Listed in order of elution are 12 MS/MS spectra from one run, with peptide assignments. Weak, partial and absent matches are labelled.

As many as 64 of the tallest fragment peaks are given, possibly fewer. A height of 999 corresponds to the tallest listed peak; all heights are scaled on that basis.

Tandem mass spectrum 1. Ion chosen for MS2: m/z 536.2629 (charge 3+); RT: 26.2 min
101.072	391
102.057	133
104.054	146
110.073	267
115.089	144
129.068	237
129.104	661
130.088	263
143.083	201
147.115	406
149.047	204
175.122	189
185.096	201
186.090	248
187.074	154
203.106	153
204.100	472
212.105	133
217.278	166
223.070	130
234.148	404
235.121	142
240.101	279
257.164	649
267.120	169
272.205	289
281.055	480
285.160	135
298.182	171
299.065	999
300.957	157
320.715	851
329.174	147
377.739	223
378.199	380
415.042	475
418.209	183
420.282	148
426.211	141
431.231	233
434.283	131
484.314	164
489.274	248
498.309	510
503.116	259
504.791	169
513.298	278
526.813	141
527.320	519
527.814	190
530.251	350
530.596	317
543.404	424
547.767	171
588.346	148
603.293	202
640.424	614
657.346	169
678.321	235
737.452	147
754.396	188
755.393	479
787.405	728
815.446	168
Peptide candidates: not identified
Precursor neutral mass: 1605.767 Da

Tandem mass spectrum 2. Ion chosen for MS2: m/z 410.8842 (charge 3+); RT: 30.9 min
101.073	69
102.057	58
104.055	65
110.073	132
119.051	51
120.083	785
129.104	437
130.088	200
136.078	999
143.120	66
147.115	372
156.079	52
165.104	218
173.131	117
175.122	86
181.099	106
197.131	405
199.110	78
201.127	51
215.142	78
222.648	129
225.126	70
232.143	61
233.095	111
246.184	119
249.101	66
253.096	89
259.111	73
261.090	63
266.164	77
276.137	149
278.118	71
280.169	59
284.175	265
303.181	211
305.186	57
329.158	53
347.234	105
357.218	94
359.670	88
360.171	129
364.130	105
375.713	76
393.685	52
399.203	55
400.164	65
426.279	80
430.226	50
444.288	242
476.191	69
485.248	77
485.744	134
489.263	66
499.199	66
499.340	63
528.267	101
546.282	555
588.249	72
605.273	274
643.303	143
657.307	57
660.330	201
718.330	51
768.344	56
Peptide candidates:
1. ELQHDYPTVK selected as M+1 (confident)
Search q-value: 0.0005; Precursor neutral mass: 1229.631 Da (M+1 peak)
Assignments: y(1) 147.115; y(2) 246.184; y(3) 347.234; y(4) 444.288; y(4) 2+ 222.648; y(7) 2+ 430.226; y(1)-H2O 129.104; y(1)-NH3 130.088; y(4)-H2O 426.279; y(8)-H2O 2+ 485.248; y(8)-NH3 2+ 485.744; b(2)-H2O 225.126; b(5)-H2O 605.273; b(6)-H2O 768.344; a(1) 102.057; a(2) 215.142; immonium Q 101.073; immonium H 110.073; immonium Y 136.078

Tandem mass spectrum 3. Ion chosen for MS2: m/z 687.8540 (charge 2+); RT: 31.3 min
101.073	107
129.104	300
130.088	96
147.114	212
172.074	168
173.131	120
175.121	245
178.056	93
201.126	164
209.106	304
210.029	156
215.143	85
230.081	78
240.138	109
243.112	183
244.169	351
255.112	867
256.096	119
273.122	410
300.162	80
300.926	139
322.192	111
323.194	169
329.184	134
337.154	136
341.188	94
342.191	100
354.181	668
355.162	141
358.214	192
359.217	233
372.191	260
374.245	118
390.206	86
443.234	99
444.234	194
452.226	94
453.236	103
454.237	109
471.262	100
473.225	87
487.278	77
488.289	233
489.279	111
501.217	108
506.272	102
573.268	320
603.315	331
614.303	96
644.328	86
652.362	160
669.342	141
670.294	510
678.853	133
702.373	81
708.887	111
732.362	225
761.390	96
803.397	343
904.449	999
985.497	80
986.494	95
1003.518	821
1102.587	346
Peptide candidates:
1. NGTVVTAEN(+0.98)NNIK (leaning)
2. NGTVVTAENN(+0.98)NIK (doubtful)
Precursor neutral mass: 1373.693 Da
Assignments (first sequence): y(1) 147.114; y(3) 374.245; y(4) 488.289; y(5) 603.315; y(6) 732.362; y(7) 803.397; y(8) 904.449; y(9) 1003.518; y(10) 1102.587; b(2) 172.074; b(3) 273.122; b(4) 372.191; b(5) 471.262; y(1)-H2O 129.104; y(1)-NH3 130.088; y(9)-H2O 985.497; y(9)-NH3 986.494; b(3)-H2O 255.112; b(3)-NH3 256.096; b(4)-H2O 354.181; b(4)-NH3 355.162; b(5)-NH3 454.237; precursor-H2O 2+ 678.853; internal-TV-CO 173.131; internal-TV 201.126; internal-N(+0.98)N 230.081

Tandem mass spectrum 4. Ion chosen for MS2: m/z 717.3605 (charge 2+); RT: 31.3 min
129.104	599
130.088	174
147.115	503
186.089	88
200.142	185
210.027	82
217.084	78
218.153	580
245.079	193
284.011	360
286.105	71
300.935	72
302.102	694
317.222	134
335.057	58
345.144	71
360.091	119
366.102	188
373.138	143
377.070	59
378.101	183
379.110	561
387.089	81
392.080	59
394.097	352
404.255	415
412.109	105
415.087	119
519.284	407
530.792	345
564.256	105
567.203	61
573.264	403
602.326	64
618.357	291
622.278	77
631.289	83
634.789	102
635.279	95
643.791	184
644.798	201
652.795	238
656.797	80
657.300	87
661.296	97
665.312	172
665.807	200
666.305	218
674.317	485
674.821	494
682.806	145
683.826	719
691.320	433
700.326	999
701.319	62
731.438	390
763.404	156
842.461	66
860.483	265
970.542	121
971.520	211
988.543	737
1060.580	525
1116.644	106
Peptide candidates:
1. DEGAPSITQSTAQK selected as M+1 (leaning)
Precursor neutral mass: 1432.706 Da (M+1 peak)
Assignments: y(1) 147.115; y(7) 763.404; y(10) 1060.580; y(10) 2+ 530.792; b(2) 245.079; b(3) 302.102; b(4) 373.138; y(1)-H2O 129.104; y(1)-NH3 130.088; a(2) 217.084; a(4) 345.144

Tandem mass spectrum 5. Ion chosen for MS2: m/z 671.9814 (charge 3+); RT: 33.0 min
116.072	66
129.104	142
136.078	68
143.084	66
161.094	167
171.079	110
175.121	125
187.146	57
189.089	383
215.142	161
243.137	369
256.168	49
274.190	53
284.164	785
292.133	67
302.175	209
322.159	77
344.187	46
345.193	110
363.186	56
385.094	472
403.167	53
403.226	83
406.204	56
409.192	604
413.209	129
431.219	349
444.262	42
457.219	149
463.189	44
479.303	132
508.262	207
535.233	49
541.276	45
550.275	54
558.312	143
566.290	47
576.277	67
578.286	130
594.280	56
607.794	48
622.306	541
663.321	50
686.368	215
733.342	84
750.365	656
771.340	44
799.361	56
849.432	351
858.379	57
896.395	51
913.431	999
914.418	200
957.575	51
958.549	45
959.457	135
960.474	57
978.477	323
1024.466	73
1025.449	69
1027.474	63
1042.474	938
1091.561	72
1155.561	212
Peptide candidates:
1. DRPEGSESKLDTYGDGMR selected as M+1 (fairly confident)
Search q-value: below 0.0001; Precursor neutral mass: 2012.922 Da (M+1 peak)
Assignments: y(1) 175.121; y(3) 363.186; y(5) 535.233; y(7) 799.361; y(9) 1027.474; y(10) 1155.561; y(10) 2+ 578.286; b(7) 771.340; b(8) 858.379; b(10) 2+ 550.275; b(11) 2+ 607.794; b(10)-H2O 2+ 541.276; immonium Y 136.078

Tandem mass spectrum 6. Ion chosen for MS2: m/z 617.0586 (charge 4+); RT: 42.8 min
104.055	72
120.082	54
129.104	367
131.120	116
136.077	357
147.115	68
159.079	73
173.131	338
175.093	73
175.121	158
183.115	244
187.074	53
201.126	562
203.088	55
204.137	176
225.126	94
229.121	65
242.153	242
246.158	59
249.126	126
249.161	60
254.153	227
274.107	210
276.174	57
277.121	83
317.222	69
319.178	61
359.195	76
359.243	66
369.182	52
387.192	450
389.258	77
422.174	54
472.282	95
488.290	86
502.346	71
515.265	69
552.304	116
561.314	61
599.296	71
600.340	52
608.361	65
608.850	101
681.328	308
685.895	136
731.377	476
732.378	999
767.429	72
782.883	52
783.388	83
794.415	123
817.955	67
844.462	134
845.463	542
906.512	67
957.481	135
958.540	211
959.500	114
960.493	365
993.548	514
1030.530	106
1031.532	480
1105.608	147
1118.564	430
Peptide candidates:
1. MATSYEM(+15.99)TYIVRPDLESDAKK selected as M+1 (leaning)
Precursor neutral mass: 2464.205 Da (M+1 peak)
Assignments: y(1) 147.115; y(12) 2+ 685.895; y(13) 2+ 767.429; y(14) 2+ 817.955; b(2) 203.088; y(1)-H2O 129.104; a(2) 175.093; immonium M 104.055; immonium Y 136.077

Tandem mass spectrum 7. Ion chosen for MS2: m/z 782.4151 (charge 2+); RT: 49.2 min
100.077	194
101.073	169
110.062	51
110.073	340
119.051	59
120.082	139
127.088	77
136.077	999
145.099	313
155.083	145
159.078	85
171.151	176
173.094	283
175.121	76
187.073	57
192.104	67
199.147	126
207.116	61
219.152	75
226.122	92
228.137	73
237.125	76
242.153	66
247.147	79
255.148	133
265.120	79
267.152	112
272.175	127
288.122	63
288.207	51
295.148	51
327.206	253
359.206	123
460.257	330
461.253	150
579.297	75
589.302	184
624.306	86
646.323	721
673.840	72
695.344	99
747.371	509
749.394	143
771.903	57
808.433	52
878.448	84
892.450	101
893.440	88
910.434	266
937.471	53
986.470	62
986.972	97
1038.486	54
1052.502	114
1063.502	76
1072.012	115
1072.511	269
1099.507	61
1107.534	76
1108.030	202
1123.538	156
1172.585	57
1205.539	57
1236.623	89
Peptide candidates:
1. VVQLADELAYNAEK selected as M+1 (tentative)
2. VVQIADELAYNAEK selected as M+1 (tentative)
Precursor neutral mass: 1562.816 Da (M+1 peak)
Assignments (first sequence): y(5) 624.306; y(6) 695.344; y(7) 808.433; y(8) 937.471; y(9) 1052.502; y(10) 1123.538; y(11) 1236.623; b(2) 199.147; b(3) 327.206; y(12)-H2O 2+ 673.840; a(2) 171.151; immonium Q 101.073; immonium Y 136.077

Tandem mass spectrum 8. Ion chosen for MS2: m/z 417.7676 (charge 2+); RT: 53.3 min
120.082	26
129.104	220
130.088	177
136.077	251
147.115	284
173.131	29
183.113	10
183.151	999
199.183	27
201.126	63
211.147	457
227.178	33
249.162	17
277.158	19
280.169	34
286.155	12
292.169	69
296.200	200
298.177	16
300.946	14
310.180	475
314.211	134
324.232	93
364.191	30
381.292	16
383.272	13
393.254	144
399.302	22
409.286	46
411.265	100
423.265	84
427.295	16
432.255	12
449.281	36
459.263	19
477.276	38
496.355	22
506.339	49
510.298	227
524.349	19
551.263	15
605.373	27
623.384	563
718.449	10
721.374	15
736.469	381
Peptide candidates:
1. SLLPLYK selected as M+1 (leaning)
Precursor neutral mass: 833.521 Da (M+1 peak)
Assignments: y(1) 147.115; y(2) 310.180; y(3) 423.265; b(2) 201.126; b(3) 314.211; b(4) 411.265; b(5) 524.349; y(1)-H2O 129.104; y(1)-NH3 130.088; y(2)-H2O 292.169; b(2)-H2O 183.113; b(3)-H2O 296.200; b(4)-H2O 393.254; b(5)-H2O 506.339; a(2) 173.131; a(4) 383.272; a(5) 496.355; internal-LLP 324.232; immonium Y 136.077

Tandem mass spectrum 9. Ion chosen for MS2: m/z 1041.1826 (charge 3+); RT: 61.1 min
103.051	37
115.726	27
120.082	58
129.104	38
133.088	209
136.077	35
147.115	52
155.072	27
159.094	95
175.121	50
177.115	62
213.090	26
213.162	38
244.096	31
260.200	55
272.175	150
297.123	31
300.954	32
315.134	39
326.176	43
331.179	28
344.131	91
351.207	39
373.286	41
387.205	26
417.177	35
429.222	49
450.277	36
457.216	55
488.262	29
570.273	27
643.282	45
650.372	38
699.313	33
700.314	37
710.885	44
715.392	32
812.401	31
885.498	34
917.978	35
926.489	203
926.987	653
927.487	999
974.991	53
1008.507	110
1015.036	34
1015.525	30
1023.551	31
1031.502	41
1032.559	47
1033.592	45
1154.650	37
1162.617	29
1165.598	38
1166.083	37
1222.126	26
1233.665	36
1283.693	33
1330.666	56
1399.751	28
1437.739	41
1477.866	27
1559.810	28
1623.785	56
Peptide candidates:
1. ENAFSELESQMGNLKLDDDVAVNLGQQR selected as M+1 (leaning)
2. ENAFSELESQMGN(+0.98)LKLDDDVAVNLGQQR (doubtful)
Precursor neutral mass: 3120.526 Da (M+1 peak)
Assignments (first sequence): y(1) 175.121; y(4) 488.262; y(6) 715.392; y(8) 885.498; y(21) 2+ 1165.598; y(22) 2+ 1222.126; b(2) 244.096; b(3) 315.134; b(3)-H2O 297.123; immonium F 120.082

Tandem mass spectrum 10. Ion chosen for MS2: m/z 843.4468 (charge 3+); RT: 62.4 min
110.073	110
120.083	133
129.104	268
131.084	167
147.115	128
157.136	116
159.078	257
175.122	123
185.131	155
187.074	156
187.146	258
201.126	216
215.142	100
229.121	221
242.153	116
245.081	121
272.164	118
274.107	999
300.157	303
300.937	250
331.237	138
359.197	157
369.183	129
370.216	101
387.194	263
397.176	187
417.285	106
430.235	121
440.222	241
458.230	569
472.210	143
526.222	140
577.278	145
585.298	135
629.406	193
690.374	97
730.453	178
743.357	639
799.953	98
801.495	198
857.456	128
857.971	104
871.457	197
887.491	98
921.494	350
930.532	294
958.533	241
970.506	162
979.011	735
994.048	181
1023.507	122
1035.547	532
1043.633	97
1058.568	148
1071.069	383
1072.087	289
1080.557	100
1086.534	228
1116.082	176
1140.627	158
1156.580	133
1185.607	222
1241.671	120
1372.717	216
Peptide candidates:
1. SADLAIN(+0.98)GADLIMTGLVKPGPEMGR selected as M+1 (fairly confident)
From protein: CCA-adding enzyme (cca, A0AB35G0R6); Location: 345-369; Precursor neutral mass: 2527.319 Da (M+1 peak)
Assignments: y(1) 175.122; y(8) 871.457; y(9) 970.506; y(11) 1140.627; y(12) 1241.671; y(13) 1372.717; y(15) 2+ 799.953; y(16) 2+ 857.456; y(18) 2+ 921.494; y(19) 2+ 979.011; y(20) 2+ 1035.547; y(21) 2+ 1071.069; b(2) 159.078; b(3) 274.107; b(4) 387.194; b(5) 458.230; b(8) 743.357; b(4)-H2O 369.183; b(5)-H2O 440.222; a(2) 131.084; a(4) 359.197; a(5) 430.235; internal-LA-CO 157.136; internal-LA 185.131; internal-AD 187.074; internal-DL-CO 201.126; internal-DL 229.121; internal-TGL 272.164; internal-ADL 300.157

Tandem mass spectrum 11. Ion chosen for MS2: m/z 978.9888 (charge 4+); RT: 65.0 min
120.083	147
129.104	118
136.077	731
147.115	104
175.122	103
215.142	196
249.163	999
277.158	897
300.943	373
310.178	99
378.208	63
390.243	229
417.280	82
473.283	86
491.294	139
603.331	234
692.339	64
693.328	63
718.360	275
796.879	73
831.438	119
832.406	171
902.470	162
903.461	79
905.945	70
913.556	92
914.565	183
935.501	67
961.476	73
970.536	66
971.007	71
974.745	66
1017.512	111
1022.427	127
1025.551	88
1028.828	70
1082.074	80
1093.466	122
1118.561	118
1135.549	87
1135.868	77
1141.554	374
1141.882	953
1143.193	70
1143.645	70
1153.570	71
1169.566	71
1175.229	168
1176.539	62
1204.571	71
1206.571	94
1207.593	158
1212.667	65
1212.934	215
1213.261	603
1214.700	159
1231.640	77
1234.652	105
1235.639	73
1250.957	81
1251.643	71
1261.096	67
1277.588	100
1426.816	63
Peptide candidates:
1. YLLTPEIFEELENTQPGKGNEIQLTDAIDSLNNR with a calcium ion in place of two protons (+37.947 Da) (unlocalised) (tentative)
Precursor neutral mass: 3911.926 Da
Assignments: y(1) 175.122; y(5) 603.331; y(6) 718.360; y(7) 831.438; y(8) 902.470; y(9) 1017.512; y(10) 1118.561; y(11) 1231.640; y(30) 3+ 1141.554; y(31) 3+ 1175.229; y(32) 3+ 1212.934; b(2) 277.158; b(3) 390.243; b(4) 491.294; b(10) 1235.639; y(17)-NH3 2+ 961.476; b(4)-H2O 473.283; a(2) 249.163; precursor-NH3 4+ 974.745; internal-LT 215.142; immonium F 120.083; immonium Y 136.077; y(30) 3+ M+1 1141.882; y(32) 3+ M+1 1213.261

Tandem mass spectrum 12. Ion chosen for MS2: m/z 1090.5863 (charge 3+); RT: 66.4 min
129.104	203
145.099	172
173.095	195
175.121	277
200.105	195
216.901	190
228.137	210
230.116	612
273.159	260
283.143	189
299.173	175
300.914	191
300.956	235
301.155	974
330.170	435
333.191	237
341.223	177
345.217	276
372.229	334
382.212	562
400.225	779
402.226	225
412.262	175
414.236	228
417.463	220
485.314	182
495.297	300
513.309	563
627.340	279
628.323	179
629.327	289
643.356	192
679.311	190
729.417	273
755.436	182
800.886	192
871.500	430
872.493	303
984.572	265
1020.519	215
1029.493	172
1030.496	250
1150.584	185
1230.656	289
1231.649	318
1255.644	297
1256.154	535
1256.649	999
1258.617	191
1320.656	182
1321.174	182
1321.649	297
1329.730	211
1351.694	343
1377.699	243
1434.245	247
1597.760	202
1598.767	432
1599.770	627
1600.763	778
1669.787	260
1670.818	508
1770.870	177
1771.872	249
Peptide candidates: no peptide assigned
Precursor neutral mass: 3268.737 Da

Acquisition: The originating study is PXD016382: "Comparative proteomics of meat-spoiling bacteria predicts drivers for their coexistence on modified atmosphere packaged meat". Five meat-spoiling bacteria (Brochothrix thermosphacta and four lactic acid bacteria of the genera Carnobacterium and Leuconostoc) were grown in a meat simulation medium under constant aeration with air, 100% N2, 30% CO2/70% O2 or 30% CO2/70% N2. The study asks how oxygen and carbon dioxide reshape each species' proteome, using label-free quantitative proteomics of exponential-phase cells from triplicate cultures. Digestion of the proteins employed trypsin. The instrument was Q Exactive HF-X, and the fragmentation method was HCD.